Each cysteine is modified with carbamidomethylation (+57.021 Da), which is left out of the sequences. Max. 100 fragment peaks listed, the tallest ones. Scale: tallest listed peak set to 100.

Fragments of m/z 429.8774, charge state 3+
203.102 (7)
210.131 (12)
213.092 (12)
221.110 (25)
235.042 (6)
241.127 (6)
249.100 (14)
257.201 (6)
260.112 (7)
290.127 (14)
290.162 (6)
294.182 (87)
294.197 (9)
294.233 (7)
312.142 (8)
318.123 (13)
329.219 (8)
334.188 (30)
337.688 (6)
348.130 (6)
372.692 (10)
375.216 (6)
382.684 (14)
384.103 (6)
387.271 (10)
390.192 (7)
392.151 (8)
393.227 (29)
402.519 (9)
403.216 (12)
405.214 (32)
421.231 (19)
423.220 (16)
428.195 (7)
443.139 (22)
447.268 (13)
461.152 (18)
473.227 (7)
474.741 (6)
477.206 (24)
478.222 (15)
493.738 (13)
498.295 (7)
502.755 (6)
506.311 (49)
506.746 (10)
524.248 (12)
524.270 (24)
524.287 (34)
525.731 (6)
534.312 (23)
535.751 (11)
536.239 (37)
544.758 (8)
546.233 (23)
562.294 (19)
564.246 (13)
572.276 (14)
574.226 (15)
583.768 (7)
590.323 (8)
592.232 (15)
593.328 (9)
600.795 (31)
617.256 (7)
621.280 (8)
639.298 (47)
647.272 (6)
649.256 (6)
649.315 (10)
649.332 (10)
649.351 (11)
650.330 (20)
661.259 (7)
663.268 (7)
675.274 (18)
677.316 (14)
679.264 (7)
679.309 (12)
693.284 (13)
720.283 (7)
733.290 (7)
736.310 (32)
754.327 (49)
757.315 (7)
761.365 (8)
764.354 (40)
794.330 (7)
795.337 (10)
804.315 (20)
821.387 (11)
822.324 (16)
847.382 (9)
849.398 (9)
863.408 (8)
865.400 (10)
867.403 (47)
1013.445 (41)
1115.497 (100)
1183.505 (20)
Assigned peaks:
ion	m/z
y2 +FK	294.182
y3 +E	423.220
y4 +T	524.270
y5 +D	639.298
y6 +D	754.327
y7 +L	867.403
y10^2 +LT(-h2o)H	600.795
b5	534.312
b6 +D	649.332
b7 +D	764.354
b7^2	382.684
b8 +T	865.400
y3-18	405.214
y5-18	621.280
y6-18	736.310
y7-18	849.398
y8-18^2	493.738
y9-17^2	535.751
b4-18	403.216
b8-18	847.382
a5	506.311
int(LT(-h2o)H)	334.188
int(LT(-h2o)HL)	447.268
int(DDTE)	461.152
Likeliest peptide: SLT(-h2o)HLDDTEFK
ID confidence: more likely than not, 65%
Also possible: S(-h2o)LTHLDDTEFK [less likely, 10%]
The fragments leave the site open.
Neutral mass: 1286.610 Da

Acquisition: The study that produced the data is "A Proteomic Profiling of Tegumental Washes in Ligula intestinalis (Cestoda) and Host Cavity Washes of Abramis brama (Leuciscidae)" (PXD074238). The digestion used trypsin. The experiment used timsTOF Pro as its mass spectrometer.